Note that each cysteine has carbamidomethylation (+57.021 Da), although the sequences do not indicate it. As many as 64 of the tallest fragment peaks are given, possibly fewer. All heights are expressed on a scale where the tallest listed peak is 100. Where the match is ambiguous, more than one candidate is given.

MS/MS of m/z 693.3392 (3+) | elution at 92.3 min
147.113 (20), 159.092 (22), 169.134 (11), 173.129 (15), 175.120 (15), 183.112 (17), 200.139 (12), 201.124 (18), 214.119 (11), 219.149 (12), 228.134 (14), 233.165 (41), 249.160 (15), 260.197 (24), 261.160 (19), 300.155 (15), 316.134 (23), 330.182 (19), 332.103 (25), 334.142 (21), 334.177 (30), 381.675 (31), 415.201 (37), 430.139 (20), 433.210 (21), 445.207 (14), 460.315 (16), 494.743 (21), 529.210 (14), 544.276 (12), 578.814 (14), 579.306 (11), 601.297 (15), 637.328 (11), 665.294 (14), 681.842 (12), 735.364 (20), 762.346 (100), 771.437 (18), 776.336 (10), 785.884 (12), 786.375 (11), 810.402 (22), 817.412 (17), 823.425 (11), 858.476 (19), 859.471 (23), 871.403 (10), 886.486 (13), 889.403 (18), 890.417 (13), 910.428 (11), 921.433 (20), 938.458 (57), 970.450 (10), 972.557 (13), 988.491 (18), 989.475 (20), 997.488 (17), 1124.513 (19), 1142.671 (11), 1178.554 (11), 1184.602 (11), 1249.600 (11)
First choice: CGNIASILAFSDADNREPK [highly likely]
Theoretical neutral mass: 2076.9899 Da
Mass error: +2.8 ppm
Backbone bonds with an ion: 6 of 18
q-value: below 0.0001
Measured neutral mass: 2076.996 Da
Order not fixed by the main ion series: C1-N3, A5-I7, L8-A9, F10-D12, A13-P18
Fragment annotation: b3 = 332.103, y1 = 147.113, y15(2+) = 817.412, y12(2+) = 681.842, b12 = 1249.600, y10 = 1178.554

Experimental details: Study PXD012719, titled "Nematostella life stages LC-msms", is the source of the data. The sample was obtained from Nematostella vectensis. Enzyme used for proteolysis: trypsin. Spectra were acquired by HCD fragmentation; the instrument was Q Exactive.